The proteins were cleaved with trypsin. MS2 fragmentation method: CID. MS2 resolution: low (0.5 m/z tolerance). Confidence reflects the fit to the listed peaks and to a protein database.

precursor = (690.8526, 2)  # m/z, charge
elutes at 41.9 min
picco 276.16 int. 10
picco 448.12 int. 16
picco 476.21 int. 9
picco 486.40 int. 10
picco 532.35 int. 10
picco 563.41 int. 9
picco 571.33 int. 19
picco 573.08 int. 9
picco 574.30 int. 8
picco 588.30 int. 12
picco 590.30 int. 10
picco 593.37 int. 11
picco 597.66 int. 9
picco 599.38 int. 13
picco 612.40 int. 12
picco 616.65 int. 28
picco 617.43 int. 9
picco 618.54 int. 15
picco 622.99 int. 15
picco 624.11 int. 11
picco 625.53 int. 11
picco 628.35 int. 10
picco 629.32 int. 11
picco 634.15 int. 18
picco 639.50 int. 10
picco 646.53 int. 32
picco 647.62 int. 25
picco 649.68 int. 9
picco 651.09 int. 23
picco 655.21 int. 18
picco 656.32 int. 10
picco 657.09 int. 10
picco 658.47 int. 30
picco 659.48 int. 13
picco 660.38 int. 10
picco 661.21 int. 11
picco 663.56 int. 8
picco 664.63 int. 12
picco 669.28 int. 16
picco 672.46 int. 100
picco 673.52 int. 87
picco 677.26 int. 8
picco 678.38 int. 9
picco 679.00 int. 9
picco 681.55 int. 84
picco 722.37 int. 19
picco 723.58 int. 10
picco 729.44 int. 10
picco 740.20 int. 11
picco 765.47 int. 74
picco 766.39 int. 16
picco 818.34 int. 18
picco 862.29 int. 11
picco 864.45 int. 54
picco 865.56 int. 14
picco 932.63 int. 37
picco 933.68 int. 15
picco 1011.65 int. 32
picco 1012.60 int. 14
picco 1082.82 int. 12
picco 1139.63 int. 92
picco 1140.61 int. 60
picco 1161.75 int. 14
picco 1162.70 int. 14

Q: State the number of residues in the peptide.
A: 13 amino acid residues.

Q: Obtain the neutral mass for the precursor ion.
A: 1379.691 Da, found by subtracting 1.00728 from the m/z and multiplying the difference by 2.

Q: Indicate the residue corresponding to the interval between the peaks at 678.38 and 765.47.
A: The gap equals 87.09 and corresponds to serine (S), which has a residue mass of 87.03.

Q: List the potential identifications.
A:
  LQGAFVSDSEISK (confidence 99%)

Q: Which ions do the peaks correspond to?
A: y4 at 476.21, y5 at 563.41, b6-NH3 at 599.38, y6 at 678.38, parent-H2O++ at 681.55, y7 at 765.47, y7 13C at 766.39, b8 at 818.34, y8 at 864.45, y8 13C at 865.56, y9 at 1011.65, y9 13C at 1012.60, y11 at 1139.63, y11 13C at 1140.61

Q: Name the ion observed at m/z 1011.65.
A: Peak m/z 1011.65 -> y9: the last 9 residues (FVSDSEISK), charge 1+.

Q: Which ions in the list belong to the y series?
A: y4, y5, y6, y7, y8, y9 and y11.

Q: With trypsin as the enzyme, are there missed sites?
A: No site was missed.